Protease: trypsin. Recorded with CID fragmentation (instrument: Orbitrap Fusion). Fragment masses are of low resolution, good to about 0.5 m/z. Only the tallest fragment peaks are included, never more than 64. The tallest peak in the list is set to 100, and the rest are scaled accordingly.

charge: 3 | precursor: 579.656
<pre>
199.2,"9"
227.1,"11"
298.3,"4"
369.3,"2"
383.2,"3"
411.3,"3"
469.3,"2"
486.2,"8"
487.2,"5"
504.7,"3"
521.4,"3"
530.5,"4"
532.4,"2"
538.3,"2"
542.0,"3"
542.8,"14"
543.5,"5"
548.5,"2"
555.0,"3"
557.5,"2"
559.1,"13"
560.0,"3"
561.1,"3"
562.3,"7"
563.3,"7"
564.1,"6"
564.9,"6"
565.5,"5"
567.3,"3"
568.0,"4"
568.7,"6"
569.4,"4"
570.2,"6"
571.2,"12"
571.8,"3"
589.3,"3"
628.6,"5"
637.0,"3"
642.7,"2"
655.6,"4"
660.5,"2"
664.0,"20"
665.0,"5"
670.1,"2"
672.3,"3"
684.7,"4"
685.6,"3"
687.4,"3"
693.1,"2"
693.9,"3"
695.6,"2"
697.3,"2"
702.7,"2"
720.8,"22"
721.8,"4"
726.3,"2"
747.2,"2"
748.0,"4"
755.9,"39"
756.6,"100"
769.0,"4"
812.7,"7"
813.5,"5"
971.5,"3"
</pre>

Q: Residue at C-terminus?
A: R (arginine).

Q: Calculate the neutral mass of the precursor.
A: Mass (neutral) 1735.946 Da, computed as (m/z − 1.00728) × 3.

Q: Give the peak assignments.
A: {"971.5": "y8", "486.2": "y8²⁺", "542.8": "y9²⁺ +I", "571.2": "y10²⁺ +G", "664.0": "y12²⁺ +AN", "720.8": "y13²⁺ +L", "755.9": "y14²⁺ +A", "227.1": "b2 +IL", "298.3": "b3 +A", "411.3": "b4 +L", "199.2": "a2"}

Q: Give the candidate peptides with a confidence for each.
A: ILALANGIHDSNTLER
Estimated confidence: 99%

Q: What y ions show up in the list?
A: y8, y9, y10, y12, y13 and y14.